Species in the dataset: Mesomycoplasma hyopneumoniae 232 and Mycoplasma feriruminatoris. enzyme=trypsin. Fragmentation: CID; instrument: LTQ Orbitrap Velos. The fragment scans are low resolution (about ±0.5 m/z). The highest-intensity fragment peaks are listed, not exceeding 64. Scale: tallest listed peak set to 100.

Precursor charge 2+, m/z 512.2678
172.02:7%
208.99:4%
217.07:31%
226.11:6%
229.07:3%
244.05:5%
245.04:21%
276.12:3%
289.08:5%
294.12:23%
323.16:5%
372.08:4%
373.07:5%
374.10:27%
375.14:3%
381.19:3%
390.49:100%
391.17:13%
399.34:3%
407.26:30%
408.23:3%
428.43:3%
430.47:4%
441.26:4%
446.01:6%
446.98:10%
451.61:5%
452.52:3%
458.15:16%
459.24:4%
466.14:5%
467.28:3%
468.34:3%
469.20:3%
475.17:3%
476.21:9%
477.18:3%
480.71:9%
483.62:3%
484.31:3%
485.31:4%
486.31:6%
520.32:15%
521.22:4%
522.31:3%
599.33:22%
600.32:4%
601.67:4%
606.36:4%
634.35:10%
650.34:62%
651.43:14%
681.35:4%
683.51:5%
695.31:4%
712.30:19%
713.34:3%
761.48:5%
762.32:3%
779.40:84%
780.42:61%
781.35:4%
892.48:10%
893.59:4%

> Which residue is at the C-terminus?
Arginine (R)

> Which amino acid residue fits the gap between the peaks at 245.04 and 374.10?
The gap is 129.06, which matches glutamate (E), residue mass 129.04.

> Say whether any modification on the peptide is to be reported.
No reportable modification.

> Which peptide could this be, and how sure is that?
MLEFLTNR (confidence 99%)

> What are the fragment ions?
217.07 = a2+ | 245.04 = b2+ | 289.08 = y2+ | 374.10 = b3+ | 375.14 = b3+ M+1 | 390.49 = y6++ | 446.98 = y7++ | 485.31 = y4-H2O+ | 486.31 = y4-NH3+ | 606.36 = a5+ | 634.35 = b5+ | 650.34 = y5+ | 651.43 = y5+ M+1 | 761.48 = y6-H2O+ | 779.40 = y6+ | 892.48 = y7+ | 893.59 = y7+ M+1

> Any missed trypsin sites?
Zero missed sites.

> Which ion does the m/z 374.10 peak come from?
It is b3+ at m/z 374.10: the first 3 residues (MLE), charge 1+.

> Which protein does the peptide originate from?
Signal recognition particle protein (ffh, Q601Z1, Mesomycoplasma hyopneumoniae), residues 1 to 8.

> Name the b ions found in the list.
b2, b3 and b5.